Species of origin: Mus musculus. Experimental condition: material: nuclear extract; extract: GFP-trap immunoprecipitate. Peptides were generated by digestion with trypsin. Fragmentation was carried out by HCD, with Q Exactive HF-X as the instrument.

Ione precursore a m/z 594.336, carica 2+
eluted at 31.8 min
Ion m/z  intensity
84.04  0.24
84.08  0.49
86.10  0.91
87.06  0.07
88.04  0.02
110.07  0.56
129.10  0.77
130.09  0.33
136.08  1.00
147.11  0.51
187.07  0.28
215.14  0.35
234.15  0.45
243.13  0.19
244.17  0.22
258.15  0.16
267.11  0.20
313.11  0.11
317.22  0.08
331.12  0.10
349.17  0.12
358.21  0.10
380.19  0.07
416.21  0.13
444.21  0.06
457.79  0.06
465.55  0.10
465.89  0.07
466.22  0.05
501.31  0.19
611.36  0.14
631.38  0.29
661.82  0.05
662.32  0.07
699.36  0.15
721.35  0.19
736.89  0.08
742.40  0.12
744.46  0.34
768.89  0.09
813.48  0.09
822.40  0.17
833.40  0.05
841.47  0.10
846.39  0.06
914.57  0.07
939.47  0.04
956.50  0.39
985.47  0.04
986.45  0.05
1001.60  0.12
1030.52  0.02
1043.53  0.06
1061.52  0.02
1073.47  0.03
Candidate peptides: {"GESGILGKEGLK": "99%"}
Formula: C51H90N14O18
Calculated monoisotopic mass: 1186.6558 Da
Share of listed intensity explained: 50%
Cleavages seen: 8 of 11
Organism: Mus musculus
What each peak is:
mz,ion
86.10,imm(L/I)
129.10,y1-18
147.11,y1
84.08,imm(K-17)
744.46,y7
130.09,y1-17
631.38,y6
187.07,b2
84.04,imm(E-18)
501.31,y10(2+)
258.15,internal-SGI
416.21,a5
1001.60,y10
742.40,b8
313.11,b4-18
331.12,b4
317.22,y3
914.57,y9
457.79,y9(2+)
444.21,b5
Probable second peptide in the scan: RGLAVNMVDSK/2 at m/z 595.32, with y2 234.15, y3 349.17, b6 611.36, b8 841.47, b9 956.50, b10 1043.53